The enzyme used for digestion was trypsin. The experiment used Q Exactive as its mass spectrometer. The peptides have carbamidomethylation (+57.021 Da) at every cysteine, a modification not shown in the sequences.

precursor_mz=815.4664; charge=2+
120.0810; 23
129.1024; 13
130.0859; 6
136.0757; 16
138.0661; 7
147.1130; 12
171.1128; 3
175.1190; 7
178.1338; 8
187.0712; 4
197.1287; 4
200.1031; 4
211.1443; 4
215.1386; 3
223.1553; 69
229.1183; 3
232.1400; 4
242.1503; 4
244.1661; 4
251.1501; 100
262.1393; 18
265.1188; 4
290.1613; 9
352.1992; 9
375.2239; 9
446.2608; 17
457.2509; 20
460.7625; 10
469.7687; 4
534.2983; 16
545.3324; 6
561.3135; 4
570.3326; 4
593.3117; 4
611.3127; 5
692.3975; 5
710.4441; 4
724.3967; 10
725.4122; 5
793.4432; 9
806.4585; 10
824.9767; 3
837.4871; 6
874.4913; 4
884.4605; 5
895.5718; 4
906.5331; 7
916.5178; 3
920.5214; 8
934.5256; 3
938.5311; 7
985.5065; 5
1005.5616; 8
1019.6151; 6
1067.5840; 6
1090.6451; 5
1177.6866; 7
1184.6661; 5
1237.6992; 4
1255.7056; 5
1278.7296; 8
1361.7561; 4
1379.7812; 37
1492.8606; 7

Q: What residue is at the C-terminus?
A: Lysine, written K.

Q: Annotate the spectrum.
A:
147.1130 → y1
262.1393 → y2
375.2239 → y3
446.2608 → y4
545.3324 → y5
692.3975 → y6
793.4432 → y7
906.5331 → y8
1019.6151 → y9
1090.6451 → y10
1177.6866 → y11
1278.7296 → y12
1379.7812 → y13
1492.8606 → y14
251.1501 → b2
352.1992 → b3
611.3127 → b6
724.3967 → b7
837.4871 → b8
938.5311 → b9
469.7687 → b9++
1184.6661 → b11
1255.7056 → b12
129.1024 → y1-H2O
130.0859 → y1-NH3
1361.7561 → y13-H2O
920.5214 → b9-H2O
460.7625 → b9-H2O++
1067.5840 → b10-H2O
534.2983 → b10-H2O++
1237.6992 → b12-H2O
223.1553 → a2
806.4585 → p-H2O++
171.1128 → internal-VA
197.1287 → internal-LT-H2O
215.1386 → internal-LT
229.1183 → internal-ID
120.0810 → immonium F

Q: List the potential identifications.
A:
#1 HLTTSALLTFVAIDK (confidence 99%)

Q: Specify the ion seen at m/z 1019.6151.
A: mz=1019.6151; ion=y9; description=the last 9 residues (LLTFVAIDK), charge 1+

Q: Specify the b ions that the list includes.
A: b2, b3, b6, b7, b8, b9, b11 and b12.

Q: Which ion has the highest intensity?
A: At m/z 251.1501: b2, corresponding to the first 2 residues (HL), charge 1+.

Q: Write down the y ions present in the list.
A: y1, y2, y3, y4, y5, y6, y7, y8, y9, y10, y11, y12, y13 and y14.